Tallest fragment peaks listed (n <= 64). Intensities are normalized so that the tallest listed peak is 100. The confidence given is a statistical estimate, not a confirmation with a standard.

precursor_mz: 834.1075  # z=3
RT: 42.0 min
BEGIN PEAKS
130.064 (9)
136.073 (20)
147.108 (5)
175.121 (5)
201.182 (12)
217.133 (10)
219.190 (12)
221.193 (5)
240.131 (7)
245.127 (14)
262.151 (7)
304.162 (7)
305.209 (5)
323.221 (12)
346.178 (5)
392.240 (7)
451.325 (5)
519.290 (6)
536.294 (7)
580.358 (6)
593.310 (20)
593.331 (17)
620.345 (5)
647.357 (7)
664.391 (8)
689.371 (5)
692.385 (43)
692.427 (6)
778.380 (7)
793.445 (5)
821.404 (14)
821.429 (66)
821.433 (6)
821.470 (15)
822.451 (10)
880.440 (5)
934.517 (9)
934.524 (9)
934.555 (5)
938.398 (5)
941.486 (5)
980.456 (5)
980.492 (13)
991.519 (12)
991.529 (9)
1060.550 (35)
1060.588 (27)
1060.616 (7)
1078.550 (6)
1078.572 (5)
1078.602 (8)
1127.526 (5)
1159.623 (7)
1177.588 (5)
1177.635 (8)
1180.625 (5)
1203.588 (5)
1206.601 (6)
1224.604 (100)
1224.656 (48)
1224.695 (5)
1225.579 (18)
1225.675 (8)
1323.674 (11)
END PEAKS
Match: [iTRAQ8plex]-SGSGVELGSVVPFTTMQSAVSR
Match confidence: 0.99
Molecular formula: C100[13C]7H178N29[15N]O36S; Error: +2.4 ppm; Protein match: Dihydrolipoamide acetyltransferase component of pyruvate dehydrogenase complex (Ahy_A09g041529, A0A445BD08); Species: Arachis hypogaea; Neutral mass: 2499.301 Da
Peak assignments:
175.121: y1
245.127: y2-NH3
262.151: y2
346.178: internal PFT
392.240: b1
519.290: y5
536.294: b3
593.310: b4
647.357: y6
664.391: a5
692.385: b5
778.380: y7
821.429: b6
934.517: b7
980.492: y9
991.529: b8
1060.550: b9-H2O
1078.572: b9
1159.623: b10-H2O
1177.635: b10
1206.601: y11-H2O
1224.604: y11
1323.674: y12

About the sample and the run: Biological source: Arachis hypogaea. Sample details: run type: fraction series; material: shell; extract: high-pH reversed-phase peptide fraction; itraq channels: mixed treatment conditions. Peptides were produced with trypsin as the protease. Acquisition was done on TripleTOF 5600.